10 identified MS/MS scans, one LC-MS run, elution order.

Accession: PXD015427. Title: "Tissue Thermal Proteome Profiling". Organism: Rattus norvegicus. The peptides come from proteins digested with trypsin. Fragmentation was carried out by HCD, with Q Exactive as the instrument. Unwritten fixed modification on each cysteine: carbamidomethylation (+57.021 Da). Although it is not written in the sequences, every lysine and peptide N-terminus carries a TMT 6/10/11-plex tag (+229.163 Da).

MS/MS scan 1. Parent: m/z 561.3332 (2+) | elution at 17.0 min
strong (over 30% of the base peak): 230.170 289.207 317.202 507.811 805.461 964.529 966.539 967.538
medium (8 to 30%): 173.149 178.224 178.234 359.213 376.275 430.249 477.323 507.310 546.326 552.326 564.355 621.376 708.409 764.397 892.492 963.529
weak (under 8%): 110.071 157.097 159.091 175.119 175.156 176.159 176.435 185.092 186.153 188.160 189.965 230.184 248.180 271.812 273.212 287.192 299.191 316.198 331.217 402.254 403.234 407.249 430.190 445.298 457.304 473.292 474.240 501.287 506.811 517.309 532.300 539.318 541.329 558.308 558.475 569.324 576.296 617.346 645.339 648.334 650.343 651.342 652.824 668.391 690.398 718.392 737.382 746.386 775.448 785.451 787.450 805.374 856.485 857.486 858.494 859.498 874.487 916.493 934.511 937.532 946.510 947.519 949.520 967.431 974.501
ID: SPSGSTK
How sure: firm
Alternatives: nothing close
Elemental formula: C42[13C]8H86N10[15N]2O16
Precursor mass error: +2.2 ppm
Protein's organism: Rattus norvegicus
Precursor neutral mass: 1120.652 Da
Peak labels:
805.461  y6
230.170  intact tag
317.202  b1
289.207  a1
376.275  y1
621.376  y4
708.409  y5
552.326  parent-18^2
477.323  y2
564.355  y3
403.234  y6^2
645.339  b5
787.450  y6-18
746.386  b6
558.308  b4
718.392  a6
617.346  a5
501.287  b3
690.398  y5-18
473.292  a3
430.190  int(PSGST)

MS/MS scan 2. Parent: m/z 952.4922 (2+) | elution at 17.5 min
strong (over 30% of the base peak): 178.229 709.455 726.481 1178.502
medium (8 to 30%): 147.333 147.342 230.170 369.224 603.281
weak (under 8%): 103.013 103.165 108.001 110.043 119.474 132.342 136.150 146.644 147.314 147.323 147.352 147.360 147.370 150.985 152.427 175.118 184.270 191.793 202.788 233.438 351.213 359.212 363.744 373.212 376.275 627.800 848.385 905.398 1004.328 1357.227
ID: EEDSSAGTGDPPRK
How sure: good
Alternatives: nothing close
Elemental formula: C73[13C]8H132N20[15N]2O30
Precursor mass error: +0.5 ppm
Protein's organism: Rattus norvegicus
Precursor neutral mass: 1902.970 Da
Peak labels:
726.481  y4
1178.502  b10
709.455  y4-17
603.281  b3
230.170  intact tag
351.213  int(PPR)
359.212  b1
376.275  y1
848.385  b6
905.398  b7

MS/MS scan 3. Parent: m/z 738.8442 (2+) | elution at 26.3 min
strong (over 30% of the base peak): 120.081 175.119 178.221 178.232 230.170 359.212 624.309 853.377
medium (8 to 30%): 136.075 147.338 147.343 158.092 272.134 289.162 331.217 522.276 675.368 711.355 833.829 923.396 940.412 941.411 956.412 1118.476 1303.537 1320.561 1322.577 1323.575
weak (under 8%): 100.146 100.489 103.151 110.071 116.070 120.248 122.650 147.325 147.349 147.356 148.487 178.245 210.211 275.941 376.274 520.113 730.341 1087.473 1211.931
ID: EYTDDSFTNR
How sure: firm
Alternatives: nothing close
Elemental formula: C60[13C]4H94N15[15N]O24
Precursor mass error: +0.5 ppm
Protein's organism: Rattus norvegicus
Precursor neutral mass: 1475.674 Da
Peak labels:
230.170  intact tag
624.309  y5
175.119  y1
853.377  b5
359.212  b1
120.081  immonium F
331.217  a1
158.092  y1-17
1118.476  y9
940.412  b6
272.134  y2-17
289.162  y2
522.276  b2
136.075  immonium Y
1087.473  b7

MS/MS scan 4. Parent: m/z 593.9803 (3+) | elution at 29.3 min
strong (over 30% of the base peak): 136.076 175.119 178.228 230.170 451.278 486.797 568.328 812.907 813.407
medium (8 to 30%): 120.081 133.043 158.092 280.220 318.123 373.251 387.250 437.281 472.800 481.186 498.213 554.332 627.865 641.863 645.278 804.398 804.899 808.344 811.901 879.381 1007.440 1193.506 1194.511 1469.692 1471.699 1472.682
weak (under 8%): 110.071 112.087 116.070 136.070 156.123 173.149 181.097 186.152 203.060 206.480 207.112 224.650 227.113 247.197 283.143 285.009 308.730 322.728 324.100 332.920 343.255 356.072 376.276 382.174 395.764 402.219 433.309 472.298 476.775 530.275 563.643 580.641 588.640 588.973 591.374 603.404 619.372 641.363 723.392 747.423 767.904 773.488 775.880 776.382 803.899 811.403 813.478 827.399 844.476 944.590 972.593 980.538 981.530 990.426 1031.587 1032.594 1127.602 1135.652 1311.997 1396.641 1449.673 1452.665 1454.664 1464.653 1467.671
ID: KGEQAYFYCR
How sure: firm
Alternatives: nothing close
Elemental formula: C75[13C]8H124N18[15N]2O21S
Precursor mass error: +0.6 ppm
Protein's organism: Rattus norvegicus
Precursor neutral mass: 1778.919 Da
Peak labels:
568.328  b6^2
486.797  b5^2
230.170  intact tag
175.119  y1
136.076  immonium Y
451.278  b4^2
641.863  b7^2
387.250  b3^2
120.081  immonium F
318.123  y2-17
879.381  y6
808.344  y5
1194.511  y9 M+1
1193.506  y9
645.278  y4
133.043  immonium C(cam)
481.186  y3-17
158.092  y1-17
1007.440  y7
498.213  y3
723.392  b8^2
112.087  immonium R-17
1135.652  b6
773.488  b3
972.593  b5
324.100  int(YC)
382.174  int(AYF)
944.590  a5
322.728  b2^2

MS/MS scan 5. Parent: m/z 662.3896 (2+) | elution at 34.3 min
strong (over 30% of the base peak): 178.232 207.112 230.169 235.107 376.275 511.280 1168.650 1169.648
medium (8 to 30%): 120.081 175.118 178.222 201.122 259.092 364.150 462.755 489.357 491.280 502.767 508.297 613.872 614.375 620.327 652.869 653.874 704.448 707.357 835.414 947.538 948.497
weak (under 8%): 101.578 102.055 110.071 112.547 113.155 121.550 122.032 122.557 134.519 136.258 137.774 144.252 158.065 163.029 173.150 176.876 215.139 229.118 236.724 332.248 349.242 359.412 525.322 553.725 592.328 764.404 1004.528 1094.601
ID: FNESQIK
How sure: firm
Alternatives: nothing close
Elemental formula: C54[13C]8H100N12[15N]2O17
Precursor mass error: +3.5 ppm
Protein's organism: Rattus norvegicus
Precursor neutral mass: 1322.765 Da
Peak labels:
230.169  intact tag
376.275  y1
835.414  b5
120.081  immonium F
704.448  y4
491.280  b2
489.357  y2
653.874  parent-17^2
620.327  b3
948.497  b6
707.357  b4
947.538  y6
592.328  a3
349.242  a1
102.055  immonium E

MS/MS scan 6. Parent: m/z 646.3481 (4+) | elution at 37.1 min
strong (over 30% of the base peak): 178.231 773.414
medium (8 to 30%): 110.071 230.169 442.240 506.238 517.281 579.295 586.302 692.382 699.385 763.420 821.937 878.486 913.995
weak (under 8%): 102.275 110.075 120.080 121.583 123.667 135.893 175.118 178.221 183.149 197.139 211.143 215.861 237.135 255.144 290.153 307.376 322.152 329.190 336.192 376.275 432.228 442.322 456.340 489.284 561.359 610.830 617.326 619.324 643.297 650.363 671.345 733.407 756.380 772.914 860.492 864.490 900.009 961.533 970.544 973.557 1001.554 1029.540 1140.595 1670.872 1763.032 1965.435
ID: SAEPGPQAPRPLDPLALHSM(ox)PR
How sure: good
Alternatives: nothing close
Elemental formula: C110[13C]4H185N32[15N]O33S
Precursor mass error: -0.2 ppm
Protein's organism: Rattus norvegicus
Precursor neutral mass: 2581.363 Da
Peak labels:
773.414  b13^2
517.281  b3
579.295  y5-64
230.169  intact tag
110.071  immonium H
763.420  y7-64
506.238  y4
913.995  b16^2
442.240  y4-64
878.486  b15^2
821.937  b14^2
692.382  y6-64
290.153  y5-64^2
322.152  y5^2
643.297  y5
970.544  b17^2
175.118  y1
183.149  int(PL-28)
489.284  a3
756.380  y6
255.144  y2-17
973.557  y9-64
610.830  b10^2
961.533  b17-18^2
211.143  int(PL)

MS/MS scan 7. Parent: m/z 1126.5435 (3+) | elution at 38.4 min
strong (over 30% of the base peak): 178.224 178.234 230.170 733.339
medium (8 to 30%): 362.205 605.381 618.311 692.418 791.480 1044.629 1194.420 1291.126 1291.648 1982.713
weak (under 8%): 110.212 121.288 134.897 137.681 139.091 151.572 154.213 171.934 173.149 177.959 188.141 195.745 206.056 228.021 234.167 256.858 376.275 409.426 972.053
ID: CLDDPPTEIREEEDEM(ox)EPGVVSGTAK
How sure: good
Alternatives: nothing close
Elemental formula: C135[13C]8H231N33[15N]2O54S2
Precursor mass error: +0.9 ppm
Protein's organism: Rattus norvegicus
Precursor neutral mass: 3376.609 Da
Peak labels:
733.339  b4
230.170  intact tag
618.311  b3
605.381  y4
362.205  a1
692.418  y5
791.480  y6
1044.629  y9
376.275  y1

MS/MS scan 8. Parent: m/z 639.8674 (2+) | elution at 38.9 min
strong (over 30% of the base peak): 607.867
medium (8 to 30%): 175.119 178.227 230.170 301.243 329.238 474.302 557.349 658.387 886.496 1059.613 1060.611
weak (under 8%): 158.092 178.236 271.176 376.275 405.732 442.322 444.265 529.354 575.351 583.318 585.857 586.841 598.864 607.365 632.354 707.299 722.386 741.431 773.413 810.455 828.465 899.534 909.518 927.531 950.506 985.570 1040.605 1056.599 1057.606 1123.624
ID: VLDM(ox)TSVIR
How sure: firm
Alternatives: nothing close
Elemental formula: C52[13C]4H100N13[15N]O17S
Precursor mass error: -1.1 ppm
Precursor neutral mass: 1277.720 Da
Peak labels:
607.867  parent-64^2
230.170  intact tag
658.387  y6-64
557.349  b3
175.119  y1
886.496  y8-64
301.243  a1
329.238  b1
474.302  y4
828.465  b6-64
529.354  a3
927.531  b7-64
271.176  y2-17
773.413  y7-64
442.322  b2
575.351  y5
741.431  b5-64
722.386  y6
158.092  y1-17

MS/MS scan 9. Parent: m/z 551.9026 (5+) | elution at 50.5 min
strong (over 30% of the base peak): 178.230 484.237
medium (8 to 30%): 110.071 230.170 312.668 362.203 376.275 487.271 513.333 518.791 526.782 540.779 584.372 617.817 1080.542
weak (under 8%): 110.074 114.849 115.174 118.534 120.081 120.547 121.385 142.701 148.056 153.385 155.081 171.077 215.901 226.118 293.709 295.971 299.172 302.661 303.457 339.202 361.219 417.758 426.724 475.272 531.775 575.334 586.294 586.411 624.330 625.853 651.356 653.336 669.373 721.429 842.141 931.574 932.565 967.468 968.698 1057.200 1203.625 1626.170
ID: AADHVEDLPGALSTLSDLHAHK
How sure: firm
Alternatives: nothing close
Elemental formula: C115[13C]8H197N31[15N]2O38
Precursor mass error: +2.2 ppm
Precursor neutral mass: 2754.477 Da
Peak labels:
484.237  b7^2
376.275  y1
584.372  y3
513.333  y2
110.071  immonium H
312.668  b4^2
540.779  b8^2
362.203  b5^2
617.817  b10^2
230.170  intact tag
518.791  y7^2
487.271  b3
1080.542  b8
669.373  y10^2
721.429  y4
426.724  b6^2
624.330  b4
967.468  b7
575.334  y8^2
531.775  b8-18^2
653.336  b11^2
155.081  int(PG)
625.853  y9^2
475.272  y6^2
417.758  y5^2
226.118  int(PGA)
339.202  int(LPGA)
361.219  y4^2

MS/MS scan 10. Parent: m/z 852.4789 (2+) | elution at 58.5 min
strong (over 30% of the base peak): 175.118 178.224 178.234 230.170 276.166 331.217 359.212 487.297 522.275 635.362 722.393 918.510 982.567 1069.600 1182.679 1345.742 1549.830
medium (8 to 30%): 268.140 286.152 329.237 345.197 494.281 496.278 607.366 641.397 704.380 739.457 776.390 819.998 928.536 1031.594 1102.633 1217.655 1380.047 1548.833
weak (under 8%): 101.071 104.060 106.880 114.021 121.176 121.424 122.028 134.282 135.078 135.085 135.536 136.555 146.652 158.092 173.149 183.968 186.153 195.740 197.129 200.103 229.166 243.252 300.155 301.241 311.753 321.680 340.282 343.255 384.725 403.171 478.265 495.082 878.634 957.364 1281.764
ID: EYLSPVLADLAQR
How sure: firm
Alternatives: nothing close
Elemental formula: C74[13C]4H127N18[15N]O23
Precursor mass error: -1.4 ppm
Protein's organism: Rattus norvegicus
Precursor neutral mass: 1702.943 Da
Peak labels:
230.170  intact tag
487.297  y4
359.212  b1
522.275  b2
722.393  b4
982.567  y9
331.217  a1
175.118  y1
635.362  b3
918.510  b6
1069.600  y10
1182.679  y11
1345.742  y12
1217.655  b9
496.278  int(PVLAD)
494.281  a2
704.380  b4-18
1031.594  b7
607.366  a3
286.152  y2-17
1102.633  b8
300.155  int(LAD)
200.103  int(AQ)
197.129  int(PV)
158.092  y1-17
101.071  immonium Q